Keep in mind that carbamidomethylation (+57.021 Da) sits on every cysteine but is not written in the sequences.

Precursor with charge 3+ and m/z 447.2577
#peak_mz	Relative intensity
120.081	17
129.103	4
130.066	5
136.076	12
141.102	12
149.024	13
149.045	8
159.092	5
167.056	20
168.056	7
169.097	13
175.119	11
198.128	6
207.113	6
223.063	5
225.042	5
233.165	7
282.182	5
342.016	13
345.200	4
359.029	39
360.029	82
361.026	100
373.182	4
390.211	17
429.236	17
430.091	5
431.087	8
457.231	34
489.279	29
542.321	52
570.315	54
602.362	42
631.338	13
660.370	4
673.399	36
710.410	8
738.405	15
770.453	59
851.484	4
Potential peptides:
- RGGWLPALVNTR, very strong, 99%
Modified residues: none
Theoretical neutral mass: 1338.7521 Da
Error: -0.6 ppm
Share of listed intensity explained: 49%
Cleavages seen: 7 of 11
Measured neutral mass: 1338.751 Da
Stretches of unproven order: R1-W4, N10-T11
Interpreted peaks:
* 175.119 = y1
* 390.211 = y3
* 489.279 = y4
* 602.362 = y5
* 673.399 = y6
* 770.453 = y7
* 457.231 = b4
* 570.315 = b5
* 738.405 = b7
* 851.484 = b8
* 373.182 = y3-NH3
* 429.236 = a4
* 542.321 = a5
* 710.410 = a7
* 282.182 = int(LPA)
* 159.092 = immonium W

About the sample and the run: The analysed material came from Trypanosoma brucei. Recorded for this sample: material: cells; time: bloodstream form. The digesting enzyme was trypsin. Run on Q Exactive. Fragment m/z values are singly charged equivalents where a charge could be assigned, and as recorded otherwise.